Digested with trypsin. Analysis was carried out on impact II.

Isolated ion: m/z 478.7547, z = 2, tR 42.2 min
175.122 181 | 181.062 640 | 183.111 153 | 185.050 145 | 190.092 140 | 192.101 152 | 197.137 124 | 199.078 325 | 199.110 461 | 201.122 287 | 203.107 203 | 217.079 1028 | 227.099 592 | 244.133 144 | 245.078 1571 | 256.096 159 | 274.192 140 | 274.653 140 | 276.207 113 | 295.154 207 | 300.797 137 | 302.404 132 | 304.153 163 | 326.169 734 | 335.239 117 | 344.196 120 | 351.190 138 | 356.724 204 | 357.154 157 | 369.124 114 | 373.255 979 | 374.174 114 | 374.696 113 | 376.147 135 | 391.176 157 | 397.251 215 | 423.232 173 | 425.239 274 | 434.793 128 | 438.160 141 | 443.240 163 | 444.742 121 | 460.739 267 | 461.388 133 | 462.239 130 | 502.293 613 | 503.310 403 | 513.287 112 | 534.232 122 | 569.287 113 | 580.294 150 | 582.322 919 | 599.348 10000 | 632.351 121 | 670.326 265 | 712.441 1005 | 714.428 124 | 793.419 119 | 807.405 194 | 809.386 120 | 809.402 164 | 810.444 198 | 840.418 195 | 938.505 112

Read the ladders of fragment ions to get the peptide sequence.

For the precursor at m/z 478.7547 in charge state 2+, the neutral mass is 955.495 Da.

We read the y series from the C-terminus, starting from water plus a proton (19.018):
y1 175.122: +156.104 = R
y2 274.192: +99.070 = V
y3 373.255: +99.063 = V
y4 502.293: +129.038 = E
y5 599.348: +97.055 = P
y6 712.441: +113.093 = L/I
Gap between the last y ion and the whole peptide (MH+): 244.06 = possibly D + E (order not shown)

Together the steps give [gap 244.06]LPEVVR, with each open stretch written as its mass. Read L as L or I.

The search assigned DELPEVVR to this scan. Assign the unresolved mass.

Gap 244.06 -> DE (244.070)
Whole peptide: calculated 955.497 Da, measured 955.495.

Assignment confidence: very strong, 99%
Peak identities: 175.122 is y1 | 217.079 is a2 | 245.078 is b2 | 274.192 is y2 | 356.724 is y6++ | 373.255 is y3 | 425.239 is internal PEVV | 502.293 is y4 | 582.322 is y5-NH3 | 599.348 is y5 | 712.441 is y6